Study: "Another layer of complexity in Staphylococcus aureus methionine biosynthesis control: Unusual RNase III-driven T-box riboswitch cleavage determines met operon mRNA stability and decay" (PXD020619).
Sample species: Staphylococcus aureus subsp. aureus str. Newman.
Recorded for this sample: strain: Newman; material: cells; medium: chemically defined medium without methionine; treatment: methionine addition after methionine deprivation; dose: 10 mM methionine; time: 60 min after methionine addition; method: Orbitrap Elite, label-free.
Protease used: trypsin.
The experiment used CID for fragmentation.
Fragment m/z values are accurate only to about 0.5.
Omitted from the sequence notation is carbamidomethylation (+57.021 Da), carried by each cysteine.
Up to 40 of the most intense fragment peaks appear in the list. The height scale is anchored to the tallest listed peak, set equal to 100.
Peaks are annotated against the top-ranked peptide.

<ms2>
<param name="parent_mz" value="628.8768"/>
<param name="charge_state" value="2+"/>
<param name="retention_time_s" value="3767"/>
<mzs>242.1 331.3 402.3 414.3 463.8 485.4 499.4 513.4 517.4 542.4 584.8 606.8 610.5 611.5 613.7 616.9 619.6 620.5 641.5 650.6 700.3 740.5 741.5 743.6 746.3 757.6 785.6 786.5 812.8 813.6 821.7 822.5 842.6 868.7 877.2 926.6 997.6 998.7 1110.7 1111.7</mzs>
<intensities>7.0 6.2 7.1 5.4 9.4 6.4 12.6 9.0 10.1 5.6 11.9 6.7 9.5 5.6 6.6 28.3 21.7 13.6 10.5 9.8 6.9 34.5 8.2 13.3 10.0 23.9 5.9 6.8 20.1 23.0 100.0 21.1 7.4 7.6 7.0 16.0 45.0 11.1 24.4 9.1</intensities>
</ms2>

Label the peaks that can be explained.
b9 = 997.6, b7 = 740.5, b10 = 1110.7, b8 = 926.6, y4-H2O = 499.4, b9 13C = 998.7, b6 = 641.5, y4 = 517.4, b8²⁺ = 463.8, b10 13C = 1111.7, y9-H2O²⁺ = 513.4, b7 13C = 741.5, y2-H2O = 242.1, y3 = 331.3, b5 = 542.4

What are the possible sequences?
RGQSLVVWAIK [0.99]

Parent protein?
Glutamate synthase, small subunit (gltD, A0A0H3K6D0), residues 458 to 468.

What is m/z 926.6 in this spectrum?
mz=926.6; ion=b8; description=the first 8 residues (RGQSLVVW), charge 1+

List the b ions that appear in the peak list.
b5, b6, b7, b8, b9 and b10.